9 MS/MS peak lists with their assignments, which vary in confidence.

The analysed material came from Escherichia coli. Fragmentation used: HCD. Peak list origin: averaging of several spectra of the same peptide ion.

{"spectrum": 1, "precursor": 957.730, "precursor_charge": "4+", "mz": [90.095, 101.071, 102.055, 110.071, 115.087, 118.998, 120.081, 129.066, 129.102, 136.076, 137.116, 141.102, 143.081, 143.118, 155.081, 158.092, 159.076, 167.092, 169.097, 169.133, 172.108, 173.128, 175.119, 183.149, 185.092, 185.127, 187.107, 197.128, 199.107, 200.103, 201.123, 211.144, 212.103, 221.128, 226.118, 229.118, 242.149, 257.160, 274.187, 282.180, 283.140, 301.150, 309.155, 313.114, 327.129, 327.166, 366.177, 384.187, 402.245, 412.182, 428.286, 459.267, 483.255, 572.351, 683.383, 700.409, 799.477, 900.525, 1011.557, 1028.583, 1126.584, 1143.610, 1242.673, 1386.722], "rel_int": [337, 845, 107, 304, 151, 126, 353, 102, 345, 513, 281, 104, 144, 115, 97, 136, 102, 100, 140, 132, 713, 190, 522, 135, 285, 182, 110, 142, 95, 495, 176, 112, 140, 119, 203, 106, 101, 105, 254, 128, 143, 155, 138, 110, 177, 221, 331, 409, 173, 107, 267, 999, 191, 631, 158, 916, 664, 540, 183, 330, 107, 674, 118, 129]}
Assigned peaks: 175.12 is y1 +R | 274.19 is y2 +V | 402.25 is y3 +Q | 459.27 is y4 +G | 572.35 is y5 +L | 700.41 is y6 +Q | 799.48 is y7 +V | 900.53 is y8 +T | 1028.58 is y9 +Q | 1143.61 is y10 +D | 1242.67 is y11 +V | 1386.72 is y13 +GS | 143.08 is b2 +AA | 158.09 is y1-NH3 | 257.16 is y2-NH3 | 683.38 is y6-NH3 | 1011.56 is y9-NH3 | 1126.58 is y10-NH3 | 226.12 is b3-H2O | 327.17 is b4-H2O | 115.09 is a2 | 129.07 is internal-AG | 159.08 is internal-GT | 169.10 is internal-SV-H2O | 173.13 is internal-TV-CO | 187.11 is internal-SV | 201.12 is internal-TV | 229.12 is internal-EV | 242.15 is internal-QL | 101.07 is immonium Q | 102.06 is immonium E | 110.07 is immonium H | 120.08 is immonium F
Assignment: AATTVN(deam)GGTVHFKGEVVNAAC(cam)AVDAGSVDQTVQLGQVR (75%); or AATTVNGGTVHFKGEVVN(deam)AAC(cam)AVDAGSVDQTVQLGQVR (15%)

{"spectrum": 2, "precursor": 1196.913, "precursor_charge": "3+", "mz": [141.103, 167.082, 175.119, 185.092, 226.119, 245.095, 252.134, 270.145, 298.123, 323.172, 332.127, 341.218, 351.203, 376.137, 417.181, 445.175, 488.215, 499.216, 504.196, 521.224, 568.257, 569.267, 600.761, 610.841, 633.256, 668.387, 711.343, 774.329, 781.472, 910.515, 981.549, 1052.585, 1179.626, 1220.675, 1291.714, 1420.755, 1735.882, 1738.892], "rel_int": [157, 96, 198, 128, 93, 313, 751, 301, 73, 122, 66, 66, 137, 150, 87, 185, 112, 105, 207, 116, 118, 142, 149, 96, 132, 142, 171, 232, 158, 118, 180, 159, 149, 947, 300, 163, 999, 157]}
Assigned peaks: 175.12 is y1 +R | 668.39 is y6 | 781.47 is y7 +I | 910.52 is y8 +E | 981.55 is y9 +A | 1052.59 is y10 +A | 1220.68 is y12 +PA | 610.84 is y12++ | 1291.71 is y13 +A | 1420.76 is y14 +E | 1735.88 is y17 +PSM | 774.33 is b7 | 167.08 is internal-PS-H2O | 185.09 is internal-PS | 226.12 is internal-QP | 252.13 is internal-PAT-H2O | 270.15 is internal-PAT | 332.13 is internal-MEA | 376.14 is internal-PMM(ox) | 445.18 is internal-PSME | 499.22 is internal-PAQSN(deam) | 504.20 is internal-PMM(ox)Q
Assignment: AAPMM(ox)QQPAQSN(deam)AAAPATVPSMEAPAAAEISGHIVR (45%); or AAPM(ox)MQQPAQSN(deam)AAAPATVPSMEAPAAAEISGHIVR (45%)

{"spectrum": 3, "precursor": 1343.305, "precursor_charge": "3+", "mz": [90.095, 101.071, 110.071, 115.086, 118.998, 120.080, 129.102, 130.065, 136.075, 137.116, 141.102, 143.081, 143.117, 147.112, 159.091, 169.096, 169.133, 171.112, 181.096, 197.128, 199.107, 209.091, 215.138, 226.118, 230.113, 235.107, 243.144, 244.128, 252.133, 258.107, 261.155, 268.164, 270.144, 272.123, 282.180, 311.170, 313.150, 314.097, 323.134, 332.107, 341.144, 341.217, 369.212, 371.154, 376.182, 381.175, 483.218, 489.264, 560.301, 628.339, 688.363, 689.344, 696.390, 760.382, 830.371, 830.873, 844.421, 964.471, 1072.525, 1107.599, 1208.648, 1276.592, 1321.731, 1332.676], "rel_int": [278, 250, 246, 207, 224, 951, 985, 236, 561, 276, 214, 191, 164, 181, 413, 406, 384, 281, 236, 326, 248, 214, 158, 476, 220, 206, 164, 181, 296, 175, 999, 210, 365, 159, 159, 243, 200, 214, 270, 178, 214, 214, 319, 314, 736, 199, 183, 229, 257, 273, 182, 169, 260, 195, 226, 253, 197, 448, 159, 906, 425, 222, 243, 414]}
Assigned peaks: 147.11 is y1 +K | 261.16 is y2 +N | 376.18 is y3 +N(deam) | 489.26 is y4 +L | 560.30 is y5 +A | 689.34 is y6 +E | 760.38 is y7 +A | 964.47 is y9 +GF | 1332.68 is y13 | 143.08 is b2 +AA | 258.11 is b3 +D | 628.34 is b6 +NKK | 830.37 is b15++ | 129.10 is y1-H2O | 243.14 is y2-H2O | 244.13 is y2-NH3 | 483.22 is b5-NH3 | 115.09 is a2 | 230.11 is a3 | 252.13 is internal-PTA-H2O | 270.14 is internal-PTA | 272.12 is internal-AEA | 311.17 is internal-PVN | 314.10 is internal-DES-H2O | 332.11 is internal-DES | 369.21 is internal-PTAV | 101.07 is immonium Q | 120.08 is immonium F | 159.09 is immonium W | 830.87 is b15++ isotope
Assignment: AADNKKPVNSWTCEDFLAVDESFQPTAVGFAEALN(deam)NK (90%)

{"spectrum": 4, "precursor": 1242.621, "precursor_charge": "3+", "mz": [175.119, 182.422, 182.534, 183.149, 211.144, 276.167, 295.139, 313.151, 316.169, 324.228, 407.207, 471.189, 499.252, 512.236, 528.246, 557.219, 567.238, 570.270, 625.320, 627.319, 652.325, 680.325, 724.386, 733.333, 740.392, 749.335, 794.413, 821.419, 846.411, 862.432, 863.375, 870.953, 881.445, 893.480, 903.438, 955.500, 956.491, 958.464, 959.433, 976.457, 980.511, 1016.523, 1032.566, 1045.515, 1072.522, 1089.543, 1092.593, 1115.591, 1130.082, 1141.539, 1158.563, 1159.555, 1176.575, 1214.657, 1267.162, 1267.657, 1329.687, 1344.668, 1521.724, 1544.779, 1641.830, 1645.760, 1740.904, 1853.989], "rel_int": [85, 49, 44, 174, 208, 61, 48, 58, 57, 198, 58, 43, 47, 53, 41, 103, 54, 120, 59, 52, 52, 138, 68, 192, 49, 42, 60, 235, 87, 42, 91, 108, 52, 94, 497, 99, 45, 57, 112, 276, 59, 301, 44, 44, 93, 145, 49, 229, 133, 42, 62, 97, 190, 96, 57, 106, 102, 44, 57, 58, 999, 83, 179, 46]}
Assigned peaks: 175.12 is y1 +R | 276.17 is y2 +T | 407.21 is y3 +M | 570.27 is y4 +Y | 733.33 is y5 +Y | 846.41 is y6 +L | 903.44 is y7 +G | 1016.52 is y8 +L | 1115.59 is y9 +V | 1214.66 is y10 +V | 1329.69 is y11 +D | 1544.78 is y13 +SQ | 1641.83 is y14 +P | 821.42 is y14++ | 1740.90 is y15 +V | 870.95 is y15++ | 1853.99 is y16 +I | 1032.57 is y18++ +PI | 1267.16 is y23++ | 316.17 is b3 +ALM | 862.43 is y15-NH3++ | 183.15 is internal-PI-CO | 211.14 is internal-PI | 295.14 is internal-PSQ-H2O | 313.15 is internal-PSQ | 324.23 is internal-PII | 567.24 is internal-PAN(deam)GEP | 1267.66 is y23++ isotope
Assignment: ALMM(ox)STNN(deam)ILSPAN(deam)GEPIIVPSQDVVLGLYYMTR (45%); or ALMM(ox)STN(deam)NILSPAN(deam)GEPIIVPSQDVVLGLYYMTR (40%)

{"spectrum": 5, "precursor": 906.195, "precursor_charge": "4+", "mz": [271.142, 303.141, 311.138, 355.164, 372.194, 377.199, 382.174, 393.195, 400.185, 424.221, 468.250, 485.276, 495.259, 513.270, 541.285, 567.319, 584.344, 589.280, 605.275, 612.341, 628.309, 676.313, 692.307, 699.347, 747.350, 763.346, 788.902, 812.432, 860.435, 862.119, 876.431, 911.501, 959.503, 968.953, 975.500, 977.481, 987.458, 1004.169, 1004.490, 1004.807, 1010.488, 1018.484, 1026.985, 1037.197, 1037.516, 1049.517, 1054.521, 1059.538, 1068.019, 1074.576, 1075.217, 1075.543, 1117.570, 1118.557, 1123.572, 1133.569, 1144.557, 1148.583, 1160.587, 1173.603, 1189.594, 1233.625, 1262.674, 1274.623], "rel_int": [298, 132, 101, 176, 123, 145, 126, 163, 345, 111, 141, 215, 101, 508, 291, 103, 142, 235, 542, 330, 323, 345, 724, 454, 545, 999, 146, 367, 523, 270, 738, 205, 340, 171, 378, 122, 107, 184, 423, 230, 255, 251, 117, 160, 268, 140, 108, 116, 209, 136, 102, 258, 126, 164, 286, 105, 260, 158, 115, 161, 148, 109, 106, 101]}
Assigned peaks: 393.20 is y3 +AM(ox)R | 605.28 is y5 +PD | 303.14 is y5++ | 692.31 is y6 +S | 763.35 is y7 +A | 382.17 is y7++ | 876.43 is y8 +I | 975.50 is y9 +V | 1074.58 is y10 +V | 1189.59 is y11 +D | 1004.17 is y27+++ | 1160.59 is y32+++ | 271.14 is b4 | 400.19 is b5 +E | 513.27 is b6 +L | 612.34 is b7 +V | 1274.62 is b24++ | 541.29 is y5-CH4SO | 628.31 is y6-CH4SO | 699.35 is y7-CH4SO | 812.43 is y8-CH4SO | 911.50 is y9-CH4SO | 495.26 is b6-H2O | 372.19 is a5 | 485.28 is a6 | 584.34 is a7 | 1004.49 is y27+++ isotope
Assignment: AAGAELVGMEDLAEQIKKGEMNFDVVIASPDAM(ox)R (90%)

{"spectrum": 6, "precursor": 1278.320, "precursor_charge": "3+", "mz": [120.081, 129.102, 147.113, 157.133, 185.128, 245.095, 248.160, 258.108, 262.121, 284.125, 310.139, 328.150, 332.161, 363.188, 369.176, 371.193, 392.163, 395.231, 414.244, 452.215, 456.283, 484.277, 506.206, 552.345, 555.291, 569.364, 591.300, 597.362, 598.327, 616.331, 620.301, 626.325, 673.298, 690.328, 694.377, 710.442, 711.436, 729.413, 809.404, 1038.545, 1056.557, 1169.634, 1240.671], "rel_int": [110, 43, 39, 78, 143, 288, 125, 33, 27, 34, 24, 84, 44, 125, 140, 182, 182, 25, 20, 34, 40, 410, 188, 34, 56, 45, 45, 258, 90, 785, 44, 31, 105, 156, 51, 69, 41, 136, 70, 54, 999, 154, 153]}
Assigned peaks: 147.11 is y1 +K | 248.16 is y2 +T | 363.19 is y3 +D | 616.33 is y6 +PGV | 729.41 is y7 +L | 1056.56 is y10 +PTE | 1169.63 is y11 +I | 1240.67 is y12 +A | 185.13 is b2 +AI | 484.28 is b5 +IDA | 597.36 is b6 +I | 710.44 is b7 +L | 129.10 is y1-H2O | 1038.55 is y10-H2O | 395.23 is b4-H2O | 157.13 is a2 | 456.28 is a5 | 569.36 is a6 | 245.10 is internal-PM(ox) | 262.12 is internal-FN | 310.14 is internal-PTE-H2O | 328.15 is internal-PTE | 369.18 is internal-PGVD | 392.16 is internal-PM(ox)F | 506.21 is internal-PM(ox)FN | 690.33 is internal-PM(ox)FNLA | 120.08 is immonium F | 711.44 is b7 isotope
Assignment: AIIDAILN(deam)GSLDN(deam)AETFTLPM(ox)FNLAIPTELPGVDTK (45%); or AIIDAILN(deam)GSLDNAETFTLPM(ox)FN(deam)LAIPTELPGVDTK (35%); or AIIDAILNGSLDN(deam)AETFTLPM(ox)FN(deam)LAIPTELPGVDTK (10%)

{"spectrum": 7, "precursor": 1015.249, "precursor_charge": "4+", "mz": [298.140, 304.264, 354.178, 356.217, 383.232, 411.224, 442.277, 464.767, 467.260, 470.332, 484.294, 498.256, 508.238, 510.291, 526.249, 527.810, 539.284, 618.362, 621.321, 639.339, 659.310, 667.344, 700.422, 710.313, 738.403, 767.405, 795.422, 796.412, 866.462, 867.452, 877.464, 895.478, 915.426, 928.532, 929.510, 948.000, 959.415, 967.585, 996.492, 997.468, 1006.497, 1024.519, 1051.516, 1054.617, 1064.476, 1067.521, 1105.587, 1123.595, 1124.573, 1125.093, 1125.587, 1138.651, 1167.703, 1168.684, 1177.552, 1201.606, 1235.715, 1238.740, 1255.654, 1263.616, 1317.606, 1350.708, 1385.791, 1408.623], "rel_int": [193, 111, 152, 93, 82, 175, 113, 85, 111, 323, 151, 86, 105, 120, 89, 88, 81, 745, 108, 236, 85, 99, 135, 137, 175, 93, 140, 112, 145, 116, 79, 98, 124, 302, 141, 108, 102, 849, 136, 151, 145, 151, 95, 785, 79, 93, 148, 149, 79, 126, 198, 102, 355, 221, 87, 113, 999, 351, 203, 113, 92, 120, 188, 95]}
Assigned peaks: 442.28 is y4 | 928.53 is y8 | 464.77 is y8++ | 1235.72 is y11 +PPL | 618.36 is y11++ | 710.31 is b6 | 1064.48 is b9 +PQE | 1177.55 is b10 +I | 1408.62 is b12 +AC(cam) | 796.41 is y14-H2O++ | 539.28 is internal-PQEIA
Assignment: AAFEQYPQEIAC(cam)IIVEPVAGN(deam)M(ox)N(deam)C(cam)VPPLPEFLPGLR (60%)

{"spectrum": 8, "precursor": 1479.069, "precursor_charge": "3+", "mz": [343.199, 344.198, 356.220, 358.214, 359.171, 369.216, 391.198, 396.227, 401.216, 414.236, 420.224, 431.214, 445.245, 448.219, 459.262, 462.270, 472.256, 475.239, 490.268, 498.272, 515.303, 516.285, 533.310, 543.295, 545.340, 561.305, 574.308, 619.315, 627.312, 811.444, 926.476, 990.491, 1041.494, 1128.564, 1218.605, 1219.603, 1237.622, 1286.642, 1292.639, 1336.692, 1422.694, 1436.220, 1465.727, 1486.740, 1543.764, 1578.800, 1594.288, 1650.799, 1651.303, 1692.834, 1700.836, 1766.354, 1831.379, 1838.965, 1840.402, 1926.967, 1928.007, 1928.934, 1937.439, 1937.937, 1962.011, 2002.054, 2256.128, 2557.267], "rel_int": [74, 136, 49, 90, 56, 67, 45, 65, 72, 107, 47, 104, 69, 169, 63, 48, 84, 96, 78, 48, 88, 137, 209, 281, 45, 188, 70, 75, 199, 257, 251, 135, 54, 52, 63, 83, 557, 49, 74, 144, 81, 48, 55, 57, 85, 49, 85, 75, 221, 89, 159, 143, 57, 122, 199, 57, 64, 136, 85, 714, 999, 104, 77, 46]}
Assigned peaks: 545.34 is y4 | 811.44 is y6 +HE | 926.48 is y7 +D | 1041.49 is y8 +D | 1237.62 is y10 +PV | 619.32 is y10++ | 1336.69 is y11 +V | 1465.73 is y12 +E | 1578.80 is y13 +L | 2256.13 is y19 | 1128.56 is y19++ | 2557.27 is y22 +TSL | 1436.22 is y24++ +WQ | 1486.74 is y25++ +T | 1543.76 is y26++ +N | 1594.29 is y27++ +T | 1651.30 is y28++ +N | 1700.84 is y29++ +V | 1766.35 is y30++ +M | 1937.94 is y33++ +PVF | 391.20 is b4 | 448.22 is b5 +G | 561.31 is b6 +L | 1219.60 is y10-H2O | 1831.38 is y31-NH3++ | 1928.93 is y33-H2O++ | 543.30 is b6-H2O | 1937.44 is b35-NH3++ | 420.22 is a5 | 533.31 is a6 | 343.20 is internal-ATGL | 344.20 is internal-PVF | 369.22 is internal-TGLP | 475.24 is internal-PVFM | 574.31 is internal-PVFMV
Assignment: AFATGLPVFMVNTNTWQTSLSLQSFN(deam)LEVPVDDHERIEK (95%)

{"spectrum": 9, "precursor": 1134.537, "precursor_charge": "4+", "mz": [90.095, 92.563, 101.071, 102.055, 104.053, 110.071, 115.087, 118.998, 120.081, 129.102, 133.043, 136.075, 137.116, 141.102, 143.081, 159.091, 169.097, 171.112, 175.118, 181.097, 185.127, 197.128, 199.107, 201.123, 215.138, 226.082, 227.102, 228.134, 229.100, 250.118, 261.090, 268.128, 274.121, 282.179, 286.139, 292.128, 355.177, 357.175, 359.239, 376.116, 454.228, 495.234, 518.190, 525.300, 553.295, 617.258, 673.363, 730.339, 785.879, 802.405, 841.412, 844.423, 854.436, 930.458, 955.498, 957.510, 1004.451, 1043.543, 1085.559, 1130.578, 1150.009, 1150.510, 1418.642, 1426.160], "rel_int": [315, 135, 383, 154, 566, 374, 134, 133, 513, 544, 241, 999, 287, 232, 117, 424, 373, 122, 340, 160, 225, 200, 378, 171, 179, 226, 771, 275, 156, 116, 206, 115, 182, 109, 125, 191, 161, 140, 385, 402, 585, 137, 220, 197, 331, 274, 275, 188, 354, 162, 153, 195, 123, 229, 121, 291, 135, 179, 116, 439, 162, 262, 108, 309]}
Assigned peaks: 175.12 is y1 +R | 359.24 is y3 +IA | 673.36 is y6 +AQD | 802.41 is y7 +E | 930.46 is y8 +Q | 1043.54 is y9 +L | 1130.58 is y10 +S | 1004.45 is y17++ | 1150.01 is y19++ +YQ | 143.08 is b2 +AA | 274.12 is b3 +M | 518.19 is b5 +ED | 617.26 is b6 +V | 730.34 is b7 +L | 957.51 is b9 +KV | 1085.56 is b10 +Q | 785.88 is b14++ | 841.41 is b8-NH3 | 115.09 is a2 | 357.18 is internal-QDI | 376.12 is internal-MED | 101.07 is immonium Q | 102.06 is immonium E | 104.05 is immonium M | 110.07 is immonium H | 133.04 is immonium C(cam) | 136.08 is immonium Y | 1150.51 is y19++ isotope
Assignment: AAMEDVLKVQDQNQIPELN(deam)VYQC(cam)GTYQMHSLQEAQDIAR (55%); or AAMEDVLKVQDQN(deam)QIPELNVYQC(cam)GTYQMHSLQEAQDIAR (30%)